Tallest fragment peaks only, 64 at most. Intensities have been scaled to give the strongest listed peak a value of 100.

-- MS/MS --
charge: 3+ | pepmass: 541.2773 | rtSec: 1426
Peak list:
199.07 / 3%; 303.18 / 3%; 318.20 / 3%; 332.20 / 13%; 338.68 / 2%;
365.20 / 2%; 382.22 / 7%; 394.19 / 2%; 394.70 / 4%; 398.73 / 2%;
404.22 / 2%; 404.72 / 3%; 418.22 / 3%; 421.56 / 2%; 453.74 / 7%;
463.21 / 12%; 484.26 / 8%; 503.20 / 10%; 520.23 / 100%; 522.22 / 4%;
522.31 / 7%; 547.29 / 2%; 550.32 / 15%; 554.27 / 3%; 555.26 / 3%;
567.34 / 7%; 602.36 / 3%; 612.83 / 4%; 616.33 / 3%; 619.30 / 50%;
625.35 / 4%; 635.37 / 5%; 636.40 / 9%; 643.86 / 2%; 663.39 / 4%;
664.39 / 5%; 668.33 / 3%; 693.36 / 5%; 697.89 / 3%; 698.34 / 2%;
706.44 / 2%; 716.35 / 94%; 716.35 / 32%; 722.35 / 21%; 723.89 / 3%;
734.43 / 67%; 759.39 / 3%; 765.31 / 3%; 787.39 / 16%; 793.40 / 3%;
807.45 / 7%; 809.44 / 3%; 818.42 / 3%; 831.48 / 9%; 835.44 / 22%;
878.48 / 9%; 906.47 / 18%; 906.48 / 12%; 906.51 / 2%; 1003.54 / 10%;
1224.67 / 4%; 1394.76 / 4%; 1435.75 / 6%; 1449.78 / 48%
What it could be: {"GDPQRPALAPVGC[Carbamidomethyl]AGR": "99%"}
Elemental formula: C67H112N24O21S; Precursor error: -3.3 ppm; Cleavages seen: 10 of 15; From protein: Lon endopeptidase-related protein (CCNA_00108, A0A0H3C586); Organism: Caulobacter vibrioides; Precursor neutral mass: 1620.810 Da
What each peak is: 303.18 is y3; 382.22 is internal-PQR; 394.19 is y8++; 418.22 is b8++; 453.74 is b9++; 463.21 is y4; 503.20 is y5-NH3; 520.23 is y5; 554.27 is b5; 612.83 is y12++; 619.30 is y6; 716.35 is y7; 722.35 is b7; 787.39 is y8; 807.45 is a8; 818.42 is b8-NH3; 835.44 is b8; 878.48 is a9; 906.48 is b9; 1003.54 is b10; 1224.67 is y12; 1449.78 is y14

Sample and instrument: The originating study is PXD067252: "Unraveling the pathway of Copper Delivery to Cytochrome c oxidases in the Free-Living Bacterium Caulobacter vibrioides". The sample was taken from Caulobacter vibrioides NA1000. The sample: strain: NA1000; material: whole cells. Proteolytic enzyme: trypsin. What were the spectra measured on? timsTOF Pro.